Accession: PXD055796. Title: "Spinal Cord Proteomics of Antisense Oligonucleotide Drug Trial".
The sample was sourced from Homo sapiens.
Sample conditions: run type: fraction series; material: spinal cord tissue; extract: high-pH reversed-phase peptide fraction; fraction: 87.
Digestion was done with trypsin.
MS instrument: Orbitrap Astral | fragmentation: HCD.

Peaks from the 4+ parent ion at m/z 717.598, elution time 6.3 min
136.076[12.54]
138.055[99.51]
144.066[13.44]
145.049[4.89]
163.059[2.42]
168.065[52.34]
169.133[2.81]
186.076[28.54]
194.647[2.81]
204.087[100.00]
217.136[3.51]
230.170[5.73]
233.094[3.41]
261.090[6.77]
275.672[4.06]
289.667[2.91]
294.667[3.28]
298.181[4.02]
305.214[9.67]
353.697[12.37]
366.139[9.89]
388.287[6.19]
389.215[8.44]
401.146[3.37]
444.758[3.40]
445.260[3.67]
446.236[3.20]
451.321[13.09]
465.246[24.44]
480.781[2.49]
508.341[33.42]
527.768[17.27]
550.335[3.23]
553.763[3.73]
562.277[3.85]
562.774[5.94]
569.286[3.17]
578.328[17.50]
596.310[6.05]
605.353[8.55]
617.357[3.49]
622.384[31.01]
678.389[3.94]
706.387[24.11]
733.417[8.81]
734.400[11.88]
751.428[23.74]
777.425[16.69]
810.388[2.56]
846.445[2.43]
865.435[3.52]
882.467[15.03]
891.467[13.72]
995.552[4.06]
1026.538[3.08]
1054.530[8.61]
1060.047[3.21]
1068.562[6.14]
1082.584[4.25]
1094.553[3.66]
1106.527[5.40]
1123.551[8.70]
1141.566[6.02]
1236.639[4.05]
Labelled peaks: nothing assigned
Interpretation: no peptide assigned